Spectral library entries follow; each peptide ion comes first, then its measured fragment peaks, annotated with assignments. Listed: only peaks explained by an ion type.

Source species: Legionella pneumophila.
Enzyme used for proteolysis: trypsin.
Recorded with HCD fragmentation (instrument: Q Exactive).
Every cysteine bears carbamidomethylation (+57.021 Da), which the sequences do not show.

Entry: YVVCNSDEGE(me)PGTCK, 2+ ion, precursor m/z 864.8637
129.102 2 y(1)-18
130.086 1 y(1)-17
133.043 4 C(cam) immonium
136.076 22 Y immonium
147.113 3 y(1)
232.111 3 internal VC-28
235.144 53 a(2)
260.106 12 internal VC
263.139 58 b(2)
275.080 5 internal CN
307.143 9 y(2)
359.174 1 internal VVC
362.113 3 internal CNS
362.207 9 b(3)
374.149 3 internal VCN
408.191 4 y(3)
416.159 4 internal PGTC
461.182 2 internal VCNS
465.213 6 y(4)
477.139 3 internal CNSD
522.237 2 b(4)
544.255 9 y(5)-18
562.265 100 y(5)
675.257 2 y(12)-18^2
675.751 3 y(12)-17^2
684.263 3 y(12)^2
705.326 3 y(6)
725.286 1 y(13)-17^2
733.797 2 y(13)^2
762.345 16 y(7)
873.377 3 y(8)-18
891.387 10 y(8)
1006.414 11 y(9)
1075.435 1 y(10)-18
1093.447 15 y(10)
1167.462 1 b(10)
1189.479 1 y(11)-18
1190.464 3 y(11)-17
1207.490 22 y(11)
1349.509 2 y(12)-18
1350.497 5 y(12)-17
1367.520 21 y(12)
1449.566 1 y(13)-17
1466.588 13 y(13)
Confidence in the match: 90%

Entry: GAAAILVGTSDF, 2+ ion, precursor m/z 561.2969
101.072 21 a(2)
120.081 80 F immonium
129.066 27 b(2)
166.087 100 y(1)
200.103 73 b(3)
243.145 27 a(4)
271.140 93 b(4)
281.113 28 y(2)
350.135 29 y(3)-18
356.230 29 a(5)
361.136 33 internal GTSD
368.146 18 y(3)
384.224 57 b(5)
497.309 27 b(6)
508.205 15 y(5)-18
526.214 19 y(5)
625.284 14 y(6)
738.367 15 y(7)
Confidence in the match: 99%

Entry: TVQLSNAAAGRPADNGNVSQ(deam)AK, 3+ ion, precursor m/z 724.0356
101.072 28 Q immonium
129.103 10 y(1)-18
130.087 3 y(1)-17
147.113 9 y(1)
173.129 100 a(2)
200.140 2 y(2)-18
201.124 38 b(2)
202.083 3 internal SN
214.155 12 internal QL-28
218.150 22 y(2)
228.135 6 internal VQ
242.150 9 internal QL
273.119 3 internal SNA
311.172 4 b(3)-18
312.156 2 b(3)-17
329.182 44 b(3)
347.193 2 y(3)
424.256 2 b(4)-18
434.225 10 y(4)
442.267 5 b(4)
533.294 2 y(5)
657.825 10 y(13)^2
693.344 15 y(14)^2
728.862 26 y(15)^2
764.381 15 y(16)^2
812.891 2 y(17)-17^2
818.402 13 y(8)
821.402 17 y(17)^2
855.914 2 y(18)-18^2
856.410 3 y(18)-17^2
864.919 52 y(18)^2
921.461 29 y(19)^2
967.975 2 b(20)-18^2
968.469 3 b(20)-17^2
976.486 5 y(20)-18^2
976.978 17 b(20)^2
985.490 28 y(20)^2
1101.521 9 y(11)
1385.683 2 y(14)
Confidence in the match: 99%